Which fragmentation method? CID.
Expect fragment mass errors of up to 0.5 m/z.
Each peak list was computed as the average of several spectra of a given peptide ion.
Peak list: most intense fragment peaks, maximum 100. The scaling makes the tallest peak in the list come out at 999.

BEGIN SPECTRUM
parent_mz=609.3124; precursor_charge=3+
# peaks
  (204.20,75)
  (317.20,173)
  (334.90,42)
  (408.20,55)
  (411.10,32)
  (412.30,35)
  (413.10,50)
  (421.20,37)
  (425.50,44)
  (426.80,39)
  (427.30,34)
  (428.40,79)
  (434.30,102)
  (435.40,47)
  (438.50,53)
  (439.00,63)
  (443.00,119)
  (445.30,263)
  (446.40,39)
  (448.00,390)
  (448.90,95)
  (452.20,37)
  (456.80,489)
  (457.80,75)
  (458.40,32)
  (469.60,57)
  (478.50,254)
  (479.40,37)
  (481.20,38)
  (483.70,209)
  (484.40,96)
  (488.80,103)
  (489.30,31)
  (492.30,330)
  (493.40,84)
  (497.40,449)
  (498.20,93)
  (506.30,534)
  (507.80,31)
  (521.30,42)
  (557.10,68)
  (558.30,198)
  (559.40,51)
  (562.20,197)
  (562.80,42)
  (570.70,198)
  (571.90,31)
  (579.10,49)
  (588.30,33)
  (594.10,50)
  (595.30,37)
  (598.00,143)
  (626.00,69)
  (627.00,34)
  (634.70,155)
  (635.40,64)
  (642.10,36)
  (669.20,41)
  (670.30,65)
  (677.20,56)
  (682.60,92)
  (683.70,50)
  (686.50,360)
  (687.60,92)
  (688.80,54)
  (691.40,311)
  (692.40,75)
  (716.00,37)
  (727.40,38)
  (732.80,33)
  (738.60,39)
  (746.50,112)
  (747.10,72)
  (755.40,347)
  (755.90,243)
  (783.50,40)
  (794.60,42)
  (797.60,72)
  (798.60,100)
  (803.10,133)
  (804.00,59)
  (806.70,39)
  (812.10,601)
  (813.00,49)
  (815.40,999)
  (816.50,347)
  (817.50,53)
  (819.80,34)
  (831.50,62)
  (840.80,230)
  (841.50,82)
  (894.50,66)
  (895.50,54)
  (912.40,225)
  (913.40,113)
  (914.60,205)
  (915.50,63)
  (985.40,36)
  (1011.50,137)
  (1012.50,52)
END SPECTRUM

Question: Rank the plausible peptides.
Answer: {"TSAHC[+57.0215]IGNAVEQIQLGK": "near certain"}

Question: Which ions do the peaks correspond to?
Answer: 815.40 y7 | 812.10 b15²⁺ | 506.30 b10²⁺ | 456.80 b9²⁺ | 497.40 b10-H2O²⁺ | 686.50 y6 | 755.40 b14²⁺ | 816.50 y7+i | 691.40 b13²⁺ | 445.30 y4 | 840.80 b16²⁺ | 912.40 b9 | 914.60 y8 | 570.70 b11²⁺ | 558.30 y5 | 317.20 y3 | 634.70 b12²⁺ | 1011.50 b10 | 803.10 b15-H2O²⁺ | 913.40 b9+i | 746.50 b14-H2O²⁺ | 484.40 y9-H2O²⁺ | 687.60 y6+i | 841.50 b8 | 204.20 y2 | 670.30 b6 | 915.50 y8+i | 1012.50 b10+i | 559.40 y5+i | 446.40 y4+i | 727.40 b7 | 421.20 b8²⁺ | 427.30 y4-H2O

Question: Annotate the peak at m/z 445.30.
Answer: m/z: 445.30 | Ion: y4 | Description: the last 4 residues (QLGK), charge 1+

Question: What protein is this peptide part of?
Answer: 3-oxoacyl-[acyl-carrier-protein] synthase 1 (fabB, P0A953), residues 165 to 181.

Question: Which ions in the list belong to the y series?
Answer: y2, y3, y4, y5, y6, y7 and y8.

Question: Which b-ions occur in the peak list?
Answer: b6, b7, b8, b9, b10, b11, b12, b13, b14, b15 and b16.